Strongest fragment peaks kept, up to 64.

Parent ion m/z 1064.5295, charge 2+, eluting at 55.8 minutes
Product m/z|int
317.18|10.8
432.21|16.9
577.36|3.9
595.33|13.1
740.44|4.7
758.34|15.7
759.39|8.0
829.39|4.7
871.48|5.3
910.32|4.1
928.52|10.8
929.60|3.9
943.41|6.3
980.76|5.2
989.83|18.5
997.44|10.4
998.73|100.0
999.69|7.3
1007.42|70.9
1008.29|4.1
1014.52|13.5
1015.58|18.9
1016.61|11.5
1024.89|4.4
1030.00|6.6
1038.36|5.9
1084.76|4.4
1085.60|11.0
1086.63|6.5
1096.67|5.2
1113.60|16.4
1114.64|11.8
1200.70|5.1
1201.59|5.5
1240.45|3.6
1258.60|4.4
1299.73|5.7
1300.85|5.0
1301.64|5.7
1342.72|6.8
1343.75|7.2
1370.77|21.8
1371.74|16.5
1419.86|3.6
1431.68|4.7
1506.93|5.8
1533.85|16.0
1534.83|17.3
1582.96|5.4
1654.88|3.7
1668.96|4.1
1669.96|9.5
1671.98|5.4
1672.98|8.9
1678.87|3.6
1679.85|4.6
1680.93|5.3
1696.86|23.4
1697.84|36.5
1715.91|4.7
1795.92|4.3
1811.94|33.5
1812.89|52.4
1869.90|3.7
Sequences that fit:
1. DQGRPFQGQVSGLYYN(+0.98)GLK (98%)
Modifications: deamidation on N16
Formula: C95H142N26O30
Mass error: +2.8 ppm
Share of listed intensity explained: 56%
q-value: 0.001
Precursor neutral mass: 2127.044 Da
Peaks accounted for: 1007.42: y18 2+; 1811.94: b16; 1696.86: b15; 1370.77: b13; 1015.58: y9; 1534.83: b14 isotope; 432.21: y4; 1371.74: b13 isotope; 1113.60: b10; 1533.85: b14; 758.34: y6; 1014.52: b9; 595.33: y5; 1114.64: y10; 1016.61: y9 isotope; 1085.60: a10; 317.18: y3; 928.52: y8; 997.44: b9-NH3; 759.39: y6 isotope; 1342.72: a13; 1299.73: y12; 1671.98: y15; 1680.93: b15-NH3 isotope; 871.48: y7; 1200.70: b11; 1300.85: y12 isotope; 740.44: y6-H2O; 829.39: b7; 1679.85: b15-NH3; 1668.96: a15; 929.60: y8 isotope; 577.36: y5-H2O; 1654.88: y15-NH3; 1678.87: b15-H2O

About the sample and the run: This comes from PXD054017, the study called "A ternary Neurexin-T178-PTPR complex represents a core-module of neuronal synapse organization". Species listed for the study: Mus musculus and Rattus norvegicus. Cleaved with trypsin. Fragmentation = CID. The fragment scans are low resolution (about ±0.5 m/z).